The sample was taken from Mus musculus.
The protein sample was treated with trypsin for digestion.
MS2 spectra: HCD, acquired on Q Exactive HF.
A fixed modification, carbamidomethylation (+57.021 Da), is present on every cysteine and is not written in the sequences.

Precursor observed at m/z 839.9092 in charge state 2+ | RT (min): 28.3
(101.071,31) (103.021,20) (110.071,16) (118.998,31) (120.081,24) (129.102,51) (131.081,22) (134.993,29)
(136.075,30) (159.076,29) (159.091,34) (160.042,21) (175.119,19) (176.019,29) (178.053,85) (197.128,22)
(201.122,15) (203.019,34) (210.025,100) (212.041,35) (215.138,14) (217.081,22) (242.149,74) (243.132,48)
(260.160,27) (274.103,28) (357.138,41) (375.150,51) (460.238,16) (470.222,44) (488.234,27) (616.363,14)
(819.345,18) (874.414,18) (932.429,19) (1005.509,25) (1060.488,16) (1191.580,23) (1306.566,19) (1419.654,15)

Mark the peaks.
m/z 260.160: y2 +QL
m/z 616.363: y5 +KDL
m/z 1005.509: y8 +NM(+15.99)Q
m/z 1191.580: y9 +W
m/z 159.076: b2 +SA
m/z 274.103: b3 +D
m/z 375.150: b4 +T
m/z 488.234: b5 +L
m/z 1306.566: b11
m/z 1419.654: b12 +L
m/z 242.149: y2-18
m/z 243.132: y2-17
m/z 357.138: b4-18
m/z 470.222: b5-18
m/z 131.081: a2
m/z 460.238: a5
m/z 101.071: imm. Q
m/z 159.091: imm. W

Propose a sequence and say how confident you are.
SADTLWNM(+15.99)QKDLQL
Probability: 99%

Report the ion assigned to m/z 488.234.
The signal at m/z 488.234 is annotated b5: the first 5 residues (SADTL), charge 1+.